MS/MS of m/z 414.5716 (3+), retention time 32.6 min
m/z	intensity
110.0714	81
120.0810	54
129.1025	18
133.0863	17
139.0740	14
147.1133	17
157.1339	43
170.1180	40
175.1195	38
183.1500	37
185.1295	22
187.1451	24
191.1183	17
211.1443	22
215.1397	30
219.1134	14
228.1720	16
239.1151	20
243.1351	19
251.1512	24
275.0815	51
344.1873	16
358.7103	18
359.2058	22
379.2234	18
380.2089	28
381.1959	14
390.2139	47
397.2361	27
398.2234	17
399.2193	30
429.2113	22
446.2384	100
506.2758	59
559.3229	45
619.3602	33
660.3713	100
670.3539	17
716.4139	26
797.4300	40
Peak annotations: 175.1195: y1; 446.2384: y4; 559.3229: y5; 660.3713: y6; 797.4300: y7; 399.2193: y7 2+; 185.1295: b2; 429.2113: y4-NH3; 390.2139: y7-H2O 2+; 157.1339: a2; 183.1500: int. LP-CO; 187.1451: int. TL-CO; 191.1183: int. AF-CO; 211.1443: int. LP; 215.1397: int. TL; 219.1134: int. AF; 239.1151: int. HT; 251.1512: int. LH; 398.2234: int. FLH; 110.0714: immonium H; 120.0810: immonium F
Proposed sequence: LAFLHTLPSSR (confident)
Mods: none; Chemical formula: C57H92N16O15; Monoisotopic mass: 1240.6928 Da; Cleavages seen: 6 of 10; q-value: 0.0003; Neutral mass: 1240.693 Da; Order taken from the database: L1-A2, F3-L4, P8-S10

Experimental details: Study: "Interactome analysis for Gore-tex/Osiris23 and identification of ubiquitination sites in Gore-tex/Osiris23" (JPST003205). Sample organism: Drosophila melanogaster. S2 cells transfected with HA- or Flag-tagged Gox; RIPA lysis; immunoprecipitation with antibody magnetic beads; digestion; nanoLC C18 with LTQ-Orbitrap Velos Pro (CID, experiment 1) or Orbitrap Eclipse with Aurora column (HCD, experiments 2-3), data-dependent. Recorded for this sample: strain: Schneider 2 (S2) cells; material: cultured cells; medium: Sf-900II serum-free medium. Digested with trypsin.